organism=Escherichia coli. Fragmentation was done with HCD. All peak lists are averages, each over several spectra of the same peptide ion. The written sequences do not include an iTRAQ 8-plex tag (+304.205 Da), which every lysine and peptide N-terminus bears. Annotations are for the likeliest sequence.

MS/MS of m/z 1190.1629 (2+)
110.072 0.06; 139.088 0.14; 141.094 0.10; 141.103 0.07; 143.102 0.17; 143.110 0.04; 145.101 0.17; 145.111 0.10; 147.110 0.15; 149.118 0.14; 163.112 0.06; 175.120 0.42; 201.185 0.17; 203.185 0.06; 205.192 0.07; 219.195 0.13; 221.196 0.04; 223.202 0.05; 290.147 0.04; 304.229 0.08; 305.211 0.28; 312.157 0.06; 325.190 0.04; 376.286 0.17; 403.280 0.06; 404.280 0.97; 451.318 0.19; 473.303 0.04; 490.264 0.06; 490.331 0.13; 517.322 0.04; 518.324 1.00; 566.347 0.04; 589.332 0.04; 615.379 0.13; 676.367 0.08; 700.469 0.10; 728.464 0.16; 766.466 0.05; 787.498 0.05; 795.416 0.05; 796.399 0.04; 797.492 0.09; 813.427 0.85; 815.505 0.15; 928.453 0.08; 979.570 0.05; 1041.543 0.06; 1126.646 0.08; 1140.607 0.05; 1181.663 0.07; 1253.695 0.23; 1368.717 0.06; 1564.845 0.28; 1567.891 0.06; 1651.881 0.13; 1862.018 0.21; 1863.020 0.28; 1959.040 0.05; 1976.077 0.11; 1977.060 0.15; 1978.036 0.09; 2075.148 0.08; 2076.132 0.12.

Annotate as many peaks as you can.
175.120 y1 | 290.147 y2 | 490.264 y4 | 589.332 y5 | 676.367 y6 | 813.427 y7 | 928.453 y8 | 1041.543 y9 | 1140.607 y10 | 1253.695 y11 | 1368.717 y12 | 1564.845 y14 | 1651.881 y15 | 1862.018 y17 | 1976.077 y18 | 404.280 b1 | 518.324 b2 | 615.379 b3 | 728.464 b4 | 815.505 b5 | 1126.646 b8 | 795.416 y7-H2O | 796.399 y7-NH3 | 1959.040 y18-NH3 | 797.492 b5-H2O | 376.286 a1 | 490.331 a2 | 700.469 a4 | 787.498 a5 | 1181.663 prec-NH3(2+) | 312.157 PVD internal | 325.190 NPL internal | 110.072 imm. H | 305.211 intact tag | 1863.020 y17 isotope | 1977.060 y18 isotope | 1978.036 y18 2nd isotope

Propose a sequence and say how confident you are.
VNPLSPVDLVIDHSVTVDR [0.99]